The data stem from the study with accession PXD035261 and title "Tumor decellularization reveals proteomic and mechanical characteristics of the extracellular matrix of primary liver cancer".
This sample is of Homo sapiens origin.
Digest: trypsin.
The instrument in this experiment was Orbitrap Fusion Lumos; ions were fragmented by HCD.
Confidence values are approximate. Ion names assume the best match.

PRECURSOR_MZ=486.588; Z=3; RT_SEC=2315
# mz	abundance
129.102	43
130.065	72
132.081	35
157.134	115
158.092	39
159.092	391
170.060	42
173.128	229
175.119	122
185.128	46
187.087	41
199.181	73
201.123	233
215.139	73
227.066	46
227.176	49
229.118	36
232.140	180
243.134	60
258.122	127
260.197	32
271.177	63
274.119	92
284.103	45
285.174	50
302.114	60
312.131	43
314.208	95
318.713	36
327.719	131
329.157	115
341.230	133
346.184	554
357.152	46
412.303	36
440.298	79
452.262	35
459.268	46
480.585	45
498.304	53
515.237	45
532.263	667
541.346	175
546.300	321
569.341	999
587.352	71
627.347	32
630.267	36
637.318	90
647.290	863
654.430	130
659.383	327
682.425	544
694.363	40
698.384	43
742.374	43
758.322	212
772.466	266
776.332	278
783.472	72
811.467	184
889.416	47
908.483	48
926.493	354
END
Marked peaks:
* 175.119 = y1
* 232.140 = y2
* 346.184 = y3
* 532.263 = y4
* 647.290 = y5
* 776.332 = y6
* 889.416 = y7
* 637.318 = y10++
* 185.128 = b2
* 341.230 = b3
* 440.298 = b4
* 569.341 = b5
* 285.174 = b5++
* 682.425 = b6
* 811.467 = b7
* 926.493 = b8
* 158.092 = y1-NH3
* 329.157 = y3-NH3
* 515.237 = y4-NH3
* 258.122 = y4-NH3++
* 630.267 = y5-NH3
* 758.322 = y6-H2O
* 908.483 = b8-H2O
* 157.134 = a2
* 412.303 = a4
* 541.346 = a5
* 654.430 = a6
* 783.472 = a7
* 480.585 = parent-H2O+++
* 201.123 = int VE-CO
* 215.139 = int EL-CO
* 229.118 = int VE
* 243.134 = int EL
* 274.119 = int DW-CO
* 302.114 = int DW
* 498.304 = int LRVE
* 159.092 = imm W
Match: ALRVELEDWNGR, very strong, 99%
Modifications: none
Monoisotopic mass: 1456.7423 Da
Backbone bonds with an ion: 10 of 11
Source protein: Fibrinogen gamma chain (FGG, P02679)
Protein's organism: Homo sapiens
Neutral mass: 1456.742 Da
Residues whose order the peaks leave open: A1-L2